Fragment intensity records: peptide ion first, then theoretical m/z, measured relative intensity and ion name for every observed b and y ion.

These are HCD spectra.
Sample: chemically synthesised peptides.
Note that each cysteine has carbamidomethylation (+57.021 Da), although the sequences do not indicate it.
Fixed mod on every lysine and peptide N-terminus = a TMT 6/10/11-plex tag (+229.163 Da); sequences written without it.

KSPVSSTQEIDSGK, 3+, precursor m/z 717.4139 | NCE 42
294.218;11 = b1^2,337.734;33 = b2^2,376.276;24 = y1,386.260;7 = b3^2
433.297;42 = y2,435.794;47 = b4^2,479.310;52 = b5^2,520.329;100 = y3
522.826;32 = b6^2,573.350;24 = b7^2,587.428;27 = b1,635.356;71 = y4
637.379;33 = b8^2,674.460;16 = b2,701.901;14 = b9^2,748.440;27 = y5
758.443;1 = b10^2,771.513;1 = b3,815.956;2 = b11^2,859.472;5 = b12^2
870.581;7 = b4,877.483;16 = y6,957.613;5 = b5,1005.541;4 = y7
1044.645;4 = b6,1106.589;1 = y8,1145.693;4 = b7,1193.621;2 = y9
1273.752;2 = b8,1280.653;3 = y10,1402.794;1 = b9,1476.774;1 = y12

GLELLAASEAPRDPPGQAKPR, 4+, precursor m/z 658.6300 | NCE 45
175.119;15 = y1,272.172;18 = y2,287.192;19 = b1,350.737;1 = y4^2
400.276;24 = b2,414.766;1 = y5^2,443.277;5 = y6^2,483.283;5 = y11^3
491.803;49 = y7^2,506.962;4 = y12^3,529.318;100 = b3,540.330;84 = y8^2
629.430;3 = y3,642.402;85 = b4,700.467;4 = y4,719.417;4 = b12^2
724.420;2 = y11^2,755.486;31 = b5,759.939;5 = y12^2,776.930;13 = b13^2
824.460;2 = y13^2,826.524;20 = b6,828.525;3 = y5,867.976;2 = y14^2
885.547;7 = y6,897.561;6 = b7,903.495;3 = y15^2,939.013;5 = y16^2
982.600;15 = y7,984.593;4 = b8,995.555;3 = y17^2,1052.097;1 = y18^2
1079.652;38 = y8,1113.635;2 = b9,1184.672;2 = b10,1194.679;1 = y9

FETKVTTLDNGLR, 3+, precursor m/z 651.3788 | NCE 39
175.119;48 = y1,288.203;3 = y2,345.224;15 = y3,377.239;15 = b1
459.267;100 = y4,482.797;18 = b4^2,506.281;22 = b2,532.331;14 = b5^2
574.294;3 = y5,582.855;12 = b6^2,607.329;7 = b3,633.379;16 = b7^2
687.378;5 = y6,689.921;5 = b8^2,723.927;10 = y11^2,747.434;38 = b9^2
788.426;16 = y7,804.456;4 = b10^2,832.967;11 = b11^2,889.474;23 = y8
988.542;7 = y9

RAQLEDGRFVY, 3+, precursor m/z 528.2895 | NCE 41
182.081;24 = y1,193.639;16 = b1^2,229.158;3 = b2^2,281.150;6 = y2
293.187;12 = b3^2,349.729;4 = b4^2,386.271;3 = b1,414.250;22 = b5^2
457.308;48 = b2,471.764;100 = b6^2,500.275;38 = b7^2,578.325;3 = b8^2
584.319;3 = y4,585.367;4 = b3,641.341;63 = y5,651.859;1 = b9^2
698.451;3 = b4,756.367;34 = y6,827.494;3 = b5,885.410;27 = y7
942.521;8 = b6,999.542;12 = b7,1126.553;3 = y9,1197.590;6 = y10

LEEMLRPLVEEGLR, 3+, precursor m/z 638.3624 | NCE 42
175.119;82 = y1,288.203;5 = y2,343.254;24 = b1,345.224;50 = y3
456.761;4 = y8^2,472.297;37 = b2,474.267;37 = y4,501.286;14 = b6^2
534.812;3 = y9^2,591.354;4 = y10^2,601.339;84 = b3,603.310;20 = y5
606.355;14 = b8^2,655.889;10 = b9^2,656.874;22 = y11^2,702.378;26 = y6
720.410;22 = b10^2,721.395;20 = y12^2,732.380;60 = b4,784.931;18 = b11^2
785.917;18 = y13^2,813.442;26 = b12^2,815.462;19 = y7,845.464;21 = b5
869.984;12 = b13^2,912.515;100 = y8

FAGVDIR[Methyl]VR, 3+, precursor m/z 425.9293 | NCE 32
175.119;4 = y1,274.187;2 = y2,279.198;100 = y4^2,377.239;3 = b1
448.276;2 = b2,450.275;2 = y8^2,501.800;1 = b7^2,505.297;6 = b3
604.366;2 = b4,719.393;17 = b5

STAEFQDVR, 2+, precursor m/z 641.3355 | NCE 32
175.119;32 = y1,274.187;100 = y2,317.202;9 = b1,389.214;3 = y3
418.250;6 = b2,489.287;8 = b3,517.273;1 = y4,618.330;37 = b4
664.341;14 = y5,765.398;15 = b5,793.384;4 = y6,864.421;7 = y7
893.457;10 = b6,965.469;11 = y8,1008.484;92 = b7,1107.552;11 = b8

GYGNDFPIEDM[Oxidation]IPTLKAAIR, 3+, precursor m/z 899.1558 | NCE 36
175.119;16 = y1,287.192;6 = b1,288.203;2 = y2,359.240;3 = y3
394.271;2 = y5^2,430.277;5 = y4,450.255;8 = b2,450.813;3 = y6^2
501.337;2 = y7^2,507.276;3 = b3,549.863;54 = y8^2,606.406;7 = y9^2
621.319;8 = b4,679.923;10 = y10^2,736.346;90 = b5,787.535;4 = y5
801.958;3 = y12^2,883.415;91 = b6,900.619;4 = y6,907.026;4 = y14^2
980.561;6 = y15^2,1001.667;5 = y7,1093.552;13 = b8,1098.720;100 = y8
1204.632;3 = b18^2,1205.138;2 = y19^2,1211.804;8 = y9,1222.594;6 = b9
1261.174;3 = b19^2,1337.621;21 = b10,1473.866;3 = y11,1484.656;2 = b11